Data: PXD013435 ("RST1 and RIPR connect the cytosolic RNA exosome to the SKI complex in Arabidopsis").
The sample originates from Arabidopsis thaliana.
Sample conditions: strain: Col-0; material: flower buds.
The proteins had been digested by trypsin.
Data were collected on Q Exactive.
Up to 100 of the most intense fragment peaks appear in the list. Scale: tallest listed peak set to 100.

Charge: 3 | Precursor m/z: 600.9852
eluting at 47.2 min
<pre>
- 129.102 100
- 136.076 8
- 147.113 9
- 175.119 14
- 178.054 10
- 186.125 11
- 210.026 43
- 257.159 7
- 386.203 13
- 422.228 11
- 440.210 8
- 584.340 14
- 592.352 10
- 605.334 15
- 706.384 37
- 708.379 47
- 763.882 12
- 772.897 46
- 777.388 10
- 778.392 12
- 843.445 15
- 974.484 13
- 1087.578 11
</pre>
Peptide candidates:
1) AGKEGSAILMHTSSQKR	99%
Calculated monoisotopic mass: 1799.9312 Da
Precursor mass error: +1.4 ppm
Share of listed intensity explained: 51%
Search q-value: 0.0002
Interpreted peaks:
y1: 175.119
y5: 605.334
y6: 706.384
y7: 843.445
y7++: 422.228
y8: 974.484
y9: 1087.578
y13++: 708.379
y14++: 772.897
b3: 257.159
b4: 386.203
int. GK: 186.125